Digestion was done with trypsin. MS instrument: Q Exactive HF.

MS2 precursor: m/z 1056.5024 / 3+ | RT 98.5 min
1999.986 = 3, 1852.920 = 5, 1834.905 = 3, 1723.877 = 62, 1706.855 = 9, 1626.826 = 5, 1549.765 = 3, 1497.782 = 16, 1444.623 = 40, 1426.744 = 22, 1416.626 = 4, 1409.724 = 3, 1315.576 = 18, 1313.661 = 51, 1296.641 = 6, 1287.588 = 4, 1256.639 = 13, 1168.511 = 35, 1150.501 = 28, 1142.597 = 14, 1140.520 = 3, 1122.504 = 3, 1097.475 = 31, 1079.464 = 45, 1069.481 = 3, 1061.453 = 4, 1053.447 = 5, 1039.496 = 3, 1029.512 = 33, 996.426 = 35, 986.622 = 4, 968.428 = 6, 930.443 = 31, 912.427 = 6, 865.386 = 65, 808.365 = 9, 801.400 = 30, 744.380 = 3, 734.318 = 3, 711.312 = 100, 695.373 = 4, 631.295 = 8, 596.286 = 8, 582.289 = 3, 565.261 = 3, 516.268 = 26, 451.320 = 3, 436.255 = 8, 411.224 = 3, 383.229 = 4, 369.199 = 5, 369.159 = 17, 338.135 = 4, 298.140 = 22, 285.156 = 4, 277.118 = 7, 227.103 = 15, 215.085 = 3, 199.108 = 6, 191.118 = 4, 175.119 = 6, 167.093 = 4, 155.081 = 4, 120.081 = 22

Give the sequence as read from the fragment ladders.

A precursor at m/z 1056.5024 with charge 3+ means a neutral mass of 3166.485 Da.

y series, read from the C-terminus, starting from water plus a proton (19.018):
y1 175.119: +156.101 = R
y2 369.199: +194.080 = H(+57.02)
y3 516.268: +147.069 = F
y4 631.295: +115.027 = D
y5 744.380: +113.085 = L/I
y6 801.400: +57.020 = G
y7 930.443: +129.043 = E
y8 1029.512: +99.069 = V
y9 1142.597: +113.085 = L/I
y10 1256.639: +114.042 = N
y11 1313.661: +57.022 = G
y12 1426.744: +113.083 = L/I
y13 1497.782: +71.038 = A
y14 1626.826: +129.044 = E
y15 1723.877: +97.051 = P
y16 1852.920: +129.043 = E
y17 1999.986: +147.066 = F
From the last y ion up to MH+: 1167.51 = an unread stretch

Take a proton (1.007) as the start and read the b series from the N-terminus:
b1 436.255: +435.248 = M with the terminal +304.21
b2 596.286: +160.031 = C(+57.02)
b3 711.312: +115.026 = D
b4 808.365: +97.053 = P
b5 865.386: +57.021 = G
b6 996.426: +131.040 = M
b7 1097.475: +101.049 = T
b8 1168.511: +71.036 = A
b9 1315.576: +147.065 = F
b10 1444.623: +129.047 = E

Answer: the peptide is (tmtpro)-MC(cam)DPGMTAFEPEALGNLVEGLDFH(cam)R, with calculated mass 3166.485 Da. Caveat: nothing in these steps tells L from I.

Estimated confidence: strong
Annotation:
- 120.08: immonium F
- 155.08: int(PG)
- 175.12: y1
- 199.11: int(EP-CO)
- 227.10: int(EP)
- 277.12: int(FE)
- 285.16: int(LGN)
- 298.14: int(PEA)
- 369.20: y2
- 411.22: int(PEAL)
- 436.26: b1
- 516.27: y3
- 582.29: int(PEALGN)
- 596.29: b2
- 631.30: y4
- 711.31: b3
- 744.38: y5
- 801.40: y6
- 808.37: b4
- 865.39: b5
- 912.43: y7-H2O
- 930.44: y7
- 968.43: a6
- 996.43: b6
- 1029.51: y8
- 1069.48: a7
- 1079.46: b7-H2O
- 1097.48: b7
- 1140.52: a8
- 1142.60: y9
- 1150.50: b8-H2O
- 1168.51: b8
- 1256.64: y10
- 1287.59: a9
- 1296.64: y11-NH3
- 1313.66: y11
- 1315.58: b9
- 1409.72: y12-NH3
- 1416.63: a10
- 1426.74: y12
- 1444.62: b10
- 1497.78: y13
- 1626.83: y14
- 1706.86: y15-NH3
- 1723.88: y15
- 1834.91: y16-H2O
- 1852.92: y16
- 1999.99: y17